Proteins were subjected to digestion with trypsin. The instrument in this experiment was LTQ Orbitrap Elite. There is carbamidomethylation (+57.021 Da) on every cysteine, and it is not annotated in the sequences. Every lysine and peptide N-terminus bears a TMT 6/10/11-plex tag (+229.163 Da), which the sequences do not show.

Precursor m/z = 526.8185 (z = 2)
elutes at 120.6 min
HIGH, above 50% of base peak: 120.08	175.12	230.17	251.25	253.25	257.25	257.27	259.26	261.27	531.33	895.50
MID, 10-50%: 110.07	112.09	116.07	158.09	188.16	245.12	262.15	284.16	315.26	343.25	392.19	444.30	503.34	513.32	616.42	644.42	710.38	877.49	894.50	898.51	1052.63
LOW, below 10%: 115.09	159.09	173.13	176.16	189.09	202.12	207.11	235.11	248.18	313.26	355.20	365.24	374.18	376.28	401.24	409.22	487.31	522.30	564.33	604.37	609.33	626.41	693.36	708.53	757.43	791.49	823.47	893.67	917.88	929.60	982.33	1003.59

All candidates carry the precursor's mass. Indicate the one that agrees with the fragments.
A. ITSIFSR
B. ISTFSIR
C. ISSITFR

It is A, ITSIFSR. Matching b and y ions: 11 for A, 5 for B and 3 for C.

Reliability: 0.98
Ion assignments: Imm-R-NH3 112.09, Imm-F 120.08, y1-NH3 158.09, y1 175.12, intact tag 230.17, y2-NH3 245.12, y2 262.15, a1 315.26, b1 343.25, y3-NH3 392.19, y3 409.22, b2 444.30, a3 503.34, b3-H2O 513.32, y4 522.30, b3 531.33, y5 609.33, a4 616.42, b4-H2O 626.41, b4 644.42, y6-NH3 693.36, y6 710.38, b5 791.49, p 1052.63